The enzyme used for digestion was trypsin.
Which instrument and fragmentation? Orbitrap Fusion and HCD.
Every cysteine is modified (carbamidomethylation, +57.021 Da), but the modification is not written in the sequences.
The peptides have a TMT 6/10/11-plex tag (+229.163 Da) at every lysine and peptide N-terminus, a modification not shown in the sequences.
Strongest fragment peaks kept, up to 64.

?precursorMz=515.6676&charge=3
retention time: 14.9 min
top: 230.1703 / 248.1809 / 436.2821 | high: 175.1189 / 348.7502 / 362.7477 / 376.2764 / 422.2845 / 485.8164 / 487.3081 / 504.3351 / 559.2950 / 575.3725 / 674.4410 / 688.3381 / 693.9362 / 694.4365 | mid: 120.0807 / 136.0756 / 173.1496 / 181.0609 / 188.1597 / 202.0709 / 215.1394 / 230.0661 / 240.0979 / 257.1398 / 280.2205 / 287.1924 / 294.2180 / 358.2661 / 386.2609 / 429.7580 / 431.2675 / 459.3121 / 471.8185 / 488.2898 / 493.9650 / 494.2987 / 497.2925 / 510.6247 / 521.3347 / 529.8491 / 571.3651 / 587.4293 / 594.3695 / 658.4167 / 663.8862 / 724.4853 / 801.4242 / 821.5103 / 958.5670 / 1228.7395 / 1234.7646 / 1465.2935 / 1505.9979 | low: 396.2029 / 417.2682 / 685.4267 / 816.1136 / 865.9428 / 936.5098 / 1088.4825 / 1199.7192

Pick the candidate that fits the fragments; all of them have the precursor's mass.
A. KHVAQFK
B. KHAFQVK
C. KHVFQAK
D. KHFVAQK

Option D, KHFVAQK. Matching b and y ions: 7 for A, 7 for B, 9 for C and 13 for D.

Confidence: 99%
Matched peaks:
  120.0807 immonium F
  230.1703 cleaved tag
  294.2180 b1^2+
  358.2661 y1-18
  362.7477 b2^2+
  376.2764 y1
  436.2821 b3^2+
  485.8164 b4^2+
  487.3081 y2-17
  504.3351 y2
  521.3347 b5^2+
  575.3725 y3
  587.4293 b1
  674.4410 y4
  724.4853 b2
  821.5103 y5
  958.5670 y6